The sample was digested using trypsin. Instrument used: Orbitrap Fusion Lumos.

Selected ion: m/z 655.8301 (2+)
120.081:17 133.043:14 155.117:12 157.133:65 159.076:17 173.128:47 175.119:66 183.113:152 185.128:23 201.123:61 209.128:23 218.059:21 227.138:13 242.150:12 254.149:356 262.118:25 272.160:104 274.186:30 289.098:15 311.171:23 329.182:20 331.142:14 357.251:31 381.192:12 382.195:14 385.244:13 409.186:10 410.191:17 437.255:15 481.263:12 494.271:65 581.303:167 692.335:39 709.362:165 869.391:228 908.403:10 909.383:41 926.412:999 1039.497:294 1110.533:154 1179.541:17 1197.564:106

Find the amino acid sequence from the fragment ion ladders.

Neutral precursor mass: 1309.646 Da, from m/z 655.8301 at charge 2+.

y series, reading in from the C-terminus, initial value water plus a proton (19.018):
y1 175.119: +156.101 = R
y2 274.186: +99.067 = V
y4 494.271: +220.085 = a gap (could be G + Y, in either order)
y5 581.303: +87.032 = S
y6 709.362: +128.059 = Q
y7 869.391: +160.029 = C(+57.02)
y8 926.412: +57.021 = G
y9 1039.497: +113.085 = L/I
y10 1110.533: +71.036 = A
y11 1197.564: +87.031 = S
Taking the last y ion from MH+ leaves 113.09 = L/I

Series: b; read from: N-terminus; start: a proton (1.007):
b2 201.123: +200.116 = a gap (could be L/I + S, or T + V, in either order)
b3 272.160: +71.037 = A
b4 385.244: +113.084 = L/I

Sequence with mass gaps: LSALGC[Carbamidomethyl]QS[gap 220.085]VR. Each L may be isoleucine.

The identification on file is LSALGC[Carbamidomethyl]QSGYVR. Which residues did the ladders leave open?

GY weighs 220.085, for the gap of 220.085.
Total: 1309.645 Da calculated, 1309.646 Da from the precursor.

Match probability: 99%
Annotation:
133.043,C(cam) immonium
157.133,int AL-CO
159.076,int SA
173.128,a_2
175.119,y_1
183.113,b_2-H2O
185.128,int AL
201.123,b_2
218.059,int GC[Carbamidomethyl]
242.150,int ALG
254.149,b_3-H2O
272.160,b_3
274.186,y_2
289.098,int C[Carbamidomethyl]Q
329.182,int SALG
331.142,int LGC[Carbamidomethyl]
357.251,a_4
385.244,b_4
494.271,y_4
581.303,y_5
692.335,y_6-NH3
709.362,y_6
869.391,y_7
908.403,y_8-H2O
909.383,y_8-NH3
926.412,y_8
1039.497,y_9
1110.533,y_10
1197.564,y_11